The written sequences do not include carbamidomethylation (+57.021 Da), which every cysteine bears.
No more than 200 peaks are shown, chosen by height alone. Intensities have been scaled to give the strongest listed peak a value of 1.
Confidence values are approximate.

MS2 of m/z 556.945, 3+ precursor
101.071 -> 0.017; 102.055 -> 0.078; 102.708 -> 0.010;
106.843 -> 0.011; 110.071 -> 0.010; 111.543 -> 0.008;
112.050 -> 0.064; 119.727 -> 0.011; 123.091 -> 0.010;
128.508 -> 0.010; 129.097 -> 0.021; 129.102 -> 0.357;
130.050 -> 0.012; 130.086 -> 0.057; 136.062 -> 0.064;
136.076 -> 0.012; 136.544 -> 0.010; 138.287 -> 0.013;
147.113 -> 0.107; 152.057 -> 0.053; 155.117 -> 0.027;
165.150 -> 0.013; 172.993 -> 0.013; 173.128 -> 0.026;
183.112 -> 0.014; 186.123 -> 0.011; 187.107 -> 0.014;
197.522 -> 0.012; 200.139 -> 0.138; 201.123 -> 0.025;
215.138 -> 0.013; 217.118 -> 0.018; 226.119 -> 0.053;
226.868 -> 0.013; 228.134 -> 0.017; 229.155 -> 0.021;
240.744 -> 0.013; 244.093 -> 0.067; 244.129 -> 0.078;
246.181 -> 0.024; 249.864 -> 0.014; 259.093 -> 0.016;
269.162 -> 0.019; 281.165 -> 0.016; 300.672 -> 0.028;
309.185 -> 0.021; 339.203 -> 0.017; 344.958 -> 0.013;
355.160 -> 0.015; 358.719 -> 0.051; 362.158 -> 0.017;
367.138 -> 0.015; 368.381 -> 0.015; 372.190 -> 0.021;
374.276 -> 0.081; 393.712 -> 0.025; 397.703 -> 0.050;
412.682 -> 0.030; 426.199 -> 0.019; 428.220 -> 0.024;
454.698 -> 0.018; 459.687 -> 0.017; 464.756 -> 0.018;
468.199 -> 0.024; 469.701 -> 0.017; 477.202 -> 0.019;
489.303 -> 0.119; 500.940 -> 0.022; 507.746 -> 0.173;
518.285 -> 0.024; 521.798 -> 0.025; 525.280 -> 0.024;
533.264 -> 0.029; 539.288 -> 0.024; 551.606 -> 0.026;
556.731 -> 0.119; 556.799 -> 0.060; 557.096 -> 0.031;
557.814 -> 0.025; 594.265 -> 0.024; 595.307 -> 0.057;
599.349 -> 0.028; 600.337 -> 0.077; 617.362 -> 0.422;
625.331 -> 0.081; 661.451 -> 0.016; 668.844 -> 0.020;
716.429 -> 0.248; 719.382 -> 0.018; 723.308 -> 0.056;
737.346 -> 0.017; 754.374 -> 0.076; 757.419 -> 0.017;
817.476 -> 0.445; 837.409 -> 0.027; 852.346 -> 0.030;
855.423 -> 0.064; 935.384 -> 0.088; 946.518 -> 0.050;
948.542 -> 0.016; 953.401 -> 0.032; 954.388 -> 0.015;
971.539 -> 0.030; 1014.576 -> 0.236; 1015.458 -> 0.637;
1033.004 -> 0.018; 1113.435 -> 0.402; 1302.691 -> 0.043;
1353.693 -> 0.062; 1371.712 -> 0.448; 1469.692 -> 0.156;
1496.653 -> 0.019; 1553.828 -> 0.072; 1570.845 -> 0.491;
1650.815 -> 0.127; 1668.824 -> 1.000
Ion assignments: 101.07 (Imm-Q); 102.06 (Imm-E); 129.10 (y(1)-H2O); 130.09 (y(1)-NH3); 147.11 (y(1)); 183.11 (b(2)-NH3); 200.14 (b(2)); 229.16 (y(2)-NH3); 246.18 (y(2)); 269.16 (b(3)-H3PO4); 300.67 (y(5)-NH3^2); 309.19 (y(5)^2); 358.72 (y(6)^2); 362.16 (b(6)^2); 367.14 (b(3)); 372.19 (internal QDK); 374.28 (y(3)); 464.76 (y(8)-H2O^2); 468.20 (b(8)-H2O^2); 477.20 (b(8)^2); 489.30 (y(4)); 533.26 (y(13)^3); 594.27 (b(5)); 595.31 (y(10)^2); 599.35 (y(5)-H2O); 600.34 (y(5)-NH3); 617.36 (y(5)); 625.33 (b(6)-H3PO4); 716.43 (y(6)); 723.31 (b(6)); 754.37 (b(7)-H3PO4); 817.48 (y(7)); 852.35 (b(7)); 855.42 (b(8)-H3PO4); 935.38 (b(8)-H2O); 946.52 (y(8)); 953.40 (b(8)); 1302.69 (y(11)); 1371.71 (y(12)-H3PO4); 1469.69 (y(12)); 1668.82 (parent)
Possible sequences:
* AKS(+79.97)INEETVQDKVK [high]
Modified residues: phosphorylation on S3
Theoretical neutral mass: 1667.8131 Da
Intensity explained: 55%
Bonds covered: 13 of 13
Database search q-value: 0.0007
Neutral mass: 1667.813 Da

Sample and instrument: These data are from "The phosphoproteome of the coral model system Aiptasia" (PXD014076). Organism of origin: Exaiptasia diaphana. Experimental condition: material: whole anemones; extract: TiO2 phosphopeptide enrichment after high pH fractionation. Enzyme used for proteolysis: trypsin. Fragment m/z values are singly charged equivalents where a charge could be assigned, and as recorded otherwise.